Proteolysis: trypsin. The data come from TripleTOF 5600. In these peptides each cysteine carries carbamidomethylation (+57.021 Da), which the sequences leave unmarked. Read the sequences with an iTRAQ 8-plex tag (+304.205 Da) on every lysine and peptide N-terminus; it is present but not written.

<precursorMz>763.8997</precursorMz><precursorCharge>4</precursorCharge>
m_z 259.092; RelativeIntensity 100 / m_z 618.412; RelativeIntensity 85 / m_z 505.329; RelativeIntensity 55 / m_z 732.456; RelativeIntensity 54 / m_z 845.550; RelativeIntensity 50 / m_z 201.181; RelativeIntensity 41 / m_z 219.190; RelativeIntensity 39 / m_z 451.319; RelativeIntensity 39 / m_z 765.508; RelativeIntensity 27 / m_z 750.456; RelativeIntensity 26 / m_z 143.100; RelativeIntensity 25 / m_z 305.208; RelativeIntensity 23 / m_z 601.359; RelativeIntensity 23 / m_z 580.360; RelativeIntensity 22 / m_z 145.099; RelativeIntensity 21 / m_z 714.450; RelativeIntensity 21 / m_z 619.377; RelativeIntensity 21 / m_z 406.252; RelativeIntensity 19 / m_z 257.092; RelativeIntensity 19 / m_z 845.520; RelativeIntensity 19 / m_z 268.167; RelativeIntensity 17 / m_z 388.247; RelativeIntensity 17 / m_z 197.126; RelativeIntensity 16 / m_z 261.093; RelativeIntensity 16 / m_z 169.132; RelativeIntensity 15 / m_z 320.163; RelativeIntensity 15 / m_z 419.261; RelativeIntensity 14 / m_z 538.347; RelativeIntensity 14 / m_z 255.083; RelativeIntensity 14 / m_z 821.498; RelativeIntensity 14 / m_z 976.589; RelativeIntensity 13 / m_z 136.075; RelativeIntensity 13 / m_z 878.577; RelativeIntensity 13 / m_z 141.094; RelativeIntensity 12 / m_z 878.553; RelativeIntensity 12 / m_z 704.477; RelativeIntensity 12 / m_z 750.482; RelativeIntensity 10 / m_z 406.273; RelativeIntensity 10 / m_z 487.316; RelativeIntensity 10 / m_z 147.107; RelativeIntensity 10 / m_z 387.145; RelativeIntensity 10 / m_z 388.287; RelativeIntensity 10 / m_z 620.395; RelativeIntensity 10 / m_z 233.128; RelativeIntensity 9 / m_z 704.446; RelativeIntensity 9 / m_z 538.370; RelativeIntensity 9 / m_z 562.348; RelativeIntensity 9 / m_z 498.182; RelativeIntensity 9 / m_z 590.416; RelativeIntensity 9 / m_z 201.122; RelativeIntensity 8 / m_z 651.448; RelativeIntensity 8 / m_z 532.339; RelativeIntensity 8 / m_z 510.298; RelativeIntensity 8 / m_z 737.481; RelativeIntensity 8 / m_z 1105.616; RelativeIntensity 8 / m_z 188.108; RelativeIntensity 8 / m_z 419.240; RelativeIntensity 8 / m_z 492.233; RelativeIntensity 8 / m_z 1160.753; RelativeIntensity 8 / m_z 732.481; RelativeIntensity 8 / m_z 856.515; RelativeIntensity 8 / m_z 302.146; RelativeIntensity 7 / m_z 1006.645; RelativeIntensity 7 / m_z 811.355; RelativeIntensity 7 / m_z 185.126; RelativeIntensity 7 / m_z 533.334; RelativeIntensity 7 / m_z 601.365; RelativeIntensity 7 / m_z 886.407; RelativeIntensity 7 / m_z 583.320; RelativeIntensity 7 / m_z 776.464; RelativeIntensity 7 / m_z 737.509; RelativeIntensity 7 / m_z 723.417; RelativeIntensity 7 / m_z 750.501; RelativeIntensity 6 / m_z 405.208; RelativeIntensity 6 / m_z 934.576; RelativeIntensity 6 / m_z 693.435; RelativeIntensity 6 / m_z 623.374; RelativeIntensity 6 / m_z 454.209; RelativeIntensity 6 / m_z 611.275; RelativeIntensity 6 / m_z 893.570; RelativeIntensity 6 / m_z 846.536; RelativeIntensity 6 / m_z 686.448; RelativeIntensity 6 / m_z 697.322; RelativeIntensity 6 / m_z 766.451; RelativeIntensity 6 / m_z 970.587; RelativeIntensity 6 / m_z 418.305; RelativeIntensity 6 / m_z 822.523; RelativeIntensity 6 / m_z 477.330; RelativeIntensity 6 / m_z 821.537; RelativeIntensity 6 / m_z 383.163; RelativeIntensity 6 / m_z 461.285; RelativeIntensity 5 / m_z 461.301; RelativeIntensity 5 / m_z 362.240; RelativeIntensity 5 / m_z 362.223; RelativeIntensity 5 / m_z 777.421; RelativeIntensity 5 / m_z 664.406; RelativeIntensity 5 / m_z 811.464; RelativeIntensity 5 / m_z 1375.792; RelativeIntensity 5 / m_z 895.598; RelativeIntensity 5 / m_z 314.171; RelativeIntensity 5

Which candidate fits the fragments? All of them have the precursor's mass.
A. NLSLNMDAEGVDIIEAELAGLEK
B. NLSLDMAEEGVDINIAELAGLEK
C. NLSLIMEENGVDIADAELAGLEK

C = NLSLIMEENGVDIADAELAGLEK. Matching the b and y ions to the spectrum gives 10 for A, 10 for B and 13 for C.

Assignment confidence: 99%
Fragment ions: internal AEL 314.171, b1 419.261, y1 451.319, b2 532.339, y2-H2O 562.348, y2 580.360, b3-H2O 601.359, b3 619.377, y3 693.435, b4-H2O 714.450, b4 732.456, y4 750.456, y5 821.498, b5 845.550, y6 934.576, b6 976.589, b7 1105.616